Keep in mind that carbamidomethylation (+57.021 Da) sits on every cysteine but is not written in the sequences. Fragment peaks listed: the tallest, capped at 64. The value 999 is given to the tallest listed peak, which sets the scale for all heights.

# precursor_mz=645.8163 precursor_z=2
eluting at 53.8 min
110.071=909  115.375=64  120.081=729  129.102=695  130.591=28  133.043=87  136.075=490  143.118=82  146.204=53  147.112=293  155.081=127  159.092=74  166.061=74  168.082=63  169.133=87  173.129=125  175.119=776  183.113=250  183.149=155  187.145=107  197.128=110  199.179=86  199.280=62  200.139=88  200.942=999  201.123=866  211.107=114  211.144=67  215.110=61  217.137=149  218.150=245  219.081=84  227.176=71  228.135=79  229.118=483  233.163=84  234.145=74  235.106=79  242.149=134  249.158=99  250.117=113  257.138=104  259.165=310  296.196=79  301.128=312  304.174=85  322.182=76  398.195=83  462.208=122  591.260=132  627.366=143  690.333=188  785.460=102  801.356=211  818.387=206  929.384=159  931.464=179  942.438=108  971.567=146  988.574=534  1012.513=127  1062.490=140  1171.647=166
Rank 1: EVMIQVEEDAK
Est. probability: 0.99
Other contenders: none in contention
Modified residues: none | Theoretical neutral mass: 1289.6173 Da | Error: +0.6 ppm | Bonds covered: 7 of 10 | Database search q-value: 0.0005
Annotated peaks: 147.112 y1 +K, 218.150 y2 +A, 591.260 y5 +EED, 690.333 y6 +V, 818.387 y7 +Q, 931.464 y8 +I, 229.118 b2 +EV, 129.102 y1-H2O, 200.139 y2-H2O, 801.356 y7-NH3, 211.107 b2-H2O, 201.123 a2

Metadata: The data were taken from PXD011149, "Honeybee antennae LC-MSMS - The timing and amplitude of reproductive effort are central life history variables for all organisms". Sample origin: Apis mellifera. The sample was digested using trypsin. The experiment used Q Exactive as its mass spectrometer.